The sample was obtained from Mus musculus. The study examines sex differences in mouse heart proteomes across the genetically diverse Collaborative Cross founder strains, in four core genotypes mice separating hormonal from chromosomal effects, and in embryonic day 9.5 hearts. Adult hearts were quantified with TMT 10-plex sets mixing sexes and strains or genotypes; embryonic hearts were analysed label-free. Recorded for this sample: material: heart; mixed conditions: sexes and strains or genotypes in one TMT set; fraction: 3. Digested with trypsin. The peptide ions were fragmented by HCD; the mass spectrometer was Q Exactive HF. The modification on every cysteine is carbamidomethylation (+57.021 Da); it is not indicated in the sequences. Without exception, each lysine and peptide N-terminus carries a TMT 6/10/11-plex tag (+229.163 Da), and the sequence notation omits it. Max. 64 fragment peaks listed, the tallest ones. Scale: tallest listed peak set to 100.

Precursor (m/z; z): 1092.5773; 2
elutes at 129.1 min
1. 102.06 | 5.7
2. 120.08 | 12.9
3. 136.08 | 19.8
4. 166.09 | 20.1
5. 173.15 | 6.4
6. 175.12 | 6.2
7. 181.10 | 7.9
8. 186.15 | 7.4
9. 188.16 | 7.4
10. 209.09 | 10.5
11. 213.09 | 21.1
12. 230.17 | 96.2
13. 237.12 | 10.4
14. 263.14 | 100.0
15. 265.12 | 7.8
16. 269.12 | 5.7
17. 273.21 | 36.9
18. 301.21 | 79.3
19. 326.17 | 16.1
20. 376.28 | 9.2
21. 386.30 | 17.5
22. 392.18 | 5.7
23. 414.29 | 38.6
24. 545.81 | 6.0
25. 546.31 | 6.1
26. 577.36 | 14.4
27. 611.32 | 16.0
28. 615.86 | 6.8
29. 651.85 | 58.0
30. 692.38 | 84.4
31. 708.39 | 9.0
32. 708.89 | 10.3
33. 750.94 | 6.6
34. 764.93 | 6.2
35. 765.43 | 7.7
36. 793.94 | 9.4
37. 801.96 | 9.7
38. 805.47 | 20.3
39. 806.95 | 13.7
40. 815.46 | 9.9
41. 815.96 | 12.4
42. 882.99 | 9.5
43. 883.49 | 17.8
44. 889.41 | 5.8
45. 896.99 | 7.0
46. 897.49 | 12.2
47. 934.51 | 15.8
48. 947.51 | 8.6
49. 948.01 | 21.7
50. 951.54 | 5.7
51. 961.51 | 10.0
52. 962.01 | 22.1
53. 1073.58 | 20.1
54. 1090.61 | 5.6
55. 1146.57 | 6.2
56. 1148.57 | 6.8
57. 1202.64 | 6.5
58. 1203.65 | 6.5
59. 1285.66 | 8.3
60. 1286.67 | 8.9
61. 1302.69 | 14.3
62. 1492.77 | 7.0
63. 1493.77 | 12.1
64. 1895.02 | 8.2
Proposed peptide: AIYDIERPDLITYEPF
Assignment confidence: firm
Elemental formula: C100[13C]4H155N20[15N]O30
Calculated mass: 2183.1353 Da
Error: +2.2 ppm
Measured neutral mass: 2183.140 Da
Stretches of unproven order: P8-D9
Explained peaks: 263.14 is y2, 230.17 is tag ion, 692.38 is b4, 301.21 is b1, 651.85 is b9++, 414.29 is b2, 273.21 is a1, 962.01 is b14++ M+1, 213.09 is internal-PD, 805.47 is b5, 166.09 is y1, 1073.58 is b7-NH3, 136.08 is immonium Y, 386.30 is a2, 326.17 is internal-PDL, 934.51 is b6, 577.36 is b3, 1302.69 is b9, 120.08 is immonium F, 815.96 is b12++ M+1, 897.49 is b13++ M+1, 1493.77 is y12 M+1, 237.12 is internal-TY-CO, 708.89 is b10++ M+1, 961.51 is b14++, 815.46 is b12++, 708.39 is b10++, 1286.67 is b9-NH3 M+1, 1285.66 is b9-NH3, 265.12 is internal-TY, 765.43 is b11++ M+1, 1492.77 is y12, 896.99 is b13++, 764.93 is b11++, 102.06 is immonium E, 392.18 is y3, 1090.61 is b7